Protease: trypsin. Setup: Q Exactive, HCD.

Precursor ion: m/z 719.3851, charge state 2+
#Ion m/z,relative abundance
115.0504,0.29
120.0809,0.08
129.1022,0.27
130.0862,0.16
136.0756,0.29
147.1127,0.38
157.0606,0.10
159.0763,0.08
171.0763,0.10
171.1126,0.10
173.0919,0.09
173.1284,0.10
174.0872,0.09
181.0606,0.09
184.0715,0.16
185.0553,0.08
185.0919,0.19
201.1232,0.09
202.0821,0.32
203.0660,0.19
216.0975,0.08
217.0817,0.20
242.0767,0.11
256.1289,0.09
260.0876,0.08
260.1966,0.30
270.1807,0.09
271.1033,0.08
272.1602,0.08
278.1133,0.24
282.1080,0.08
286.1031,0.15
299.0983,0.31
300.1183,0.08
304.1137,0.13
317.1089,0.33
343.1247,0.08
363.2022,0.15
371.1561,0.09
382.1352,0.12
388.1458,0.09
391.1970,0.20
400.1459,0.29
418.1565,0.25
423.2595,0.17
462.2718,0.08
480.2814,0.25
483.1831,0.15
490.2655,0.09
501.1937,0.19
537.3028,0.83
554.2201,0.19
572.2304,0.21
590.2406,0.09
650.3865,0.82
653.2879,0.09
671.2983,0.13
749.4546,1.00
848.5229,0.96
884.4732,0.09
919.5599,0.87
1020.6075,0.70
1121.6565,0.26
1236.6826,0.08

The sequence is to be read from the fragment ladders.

Taking the precursor at m/z 719.3851 with its charge of 2+, we get a neutral mass of 1436.756 Da.

y ions read from the C-terminal end; the starting point is water plus a proton (19.018):
y1 147.1127: +128.0949 = K
y2 260.1966: +113.0839 = L/I
y3 423.2595: +163.0629 = Y
y4 480.2814: +57.0219 = G
y5 537.3028: +57.0214 = G
y6 650.3865: +113.0837 = L/I
y7 749.4546: +99.0681 = V
y8 848.5229: +99.0683 = V
y9 919.5599: +71.0370 = A
y10 1020.6075: +101.0476 = T
y11 1121.6565: +101.0490 = T
y12 1236.6826: +115.0261 = D
Final y -> MH+: 201.08 = a gap that could be N + S

b series, N-terminal residue first, counted from a proton (1.007):
b? 115.0504: +114.0431 = a gap consistent with N, or G + G
b? 202.0821: +87.0317 = S
b? 317.1089: +115.0268 = D
b? 418.1565: +101.0476 = T
b? 590.2406: +172.0841 = a gap that could be A + T

These steps get as far as {114.0431}SDTTAVVLGGYLK, leaving the gaps open. Read L as L or I.

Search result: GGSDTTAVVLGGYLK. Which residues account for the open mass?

GG accounts for the 114.0431 gap (calc. 114.043).
Peptide mass: 1436.751 Da (calculated).

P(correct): 99%
Fragment assignments: [(147.1127, "y1"), (260.1966, "y2"), (423.2595, "y3"), (480.2814, "y4"), (537.3028, "y5"), (650.3865, "y6"), (749.4546, "y7"), (848.5229, "y8"), (919.5599, "y9"), (1020.6075, "y10"), (1121.6565, "y11"), (1236.6826, "y12"), (115.0504, "b2"), (202.0821, "b3"), (317.1089, "b4"), (418.1565, "b5"), (590.2406, "b7"), (129.1022, "y1-H2O"), (130.0862, "y1-NH3"), (462.2718, "y4-H2O"), (184.0715, "b3-H2O"), (299.0983, "b4-H2O"), (400.1459, "b5-H2O"), (501.1937, "b6-H2O"), (572.2304, "b7-H2O"), (671.2983, "b8-H2O"), (174.0872, "a3"), (171.1126, "int. AV"), (173.0919, "int. TA"), (185.0553, "int. SD-H2O"), (203.0660, "int. SD"), (217.0817, "int. DT"), (242.0767, "int. GSD-H2O"), (260.0876, "int. GSD"), (270.1807, "int. AVV"), (272.1602, "int. TAV"), (278.1133, "int. GGY"), (286.1031, "int. SDT-H2O"), (304.1137, "int. SDT"), (391.1970, "int. LGGY"), (136.0756, "immonium Y")]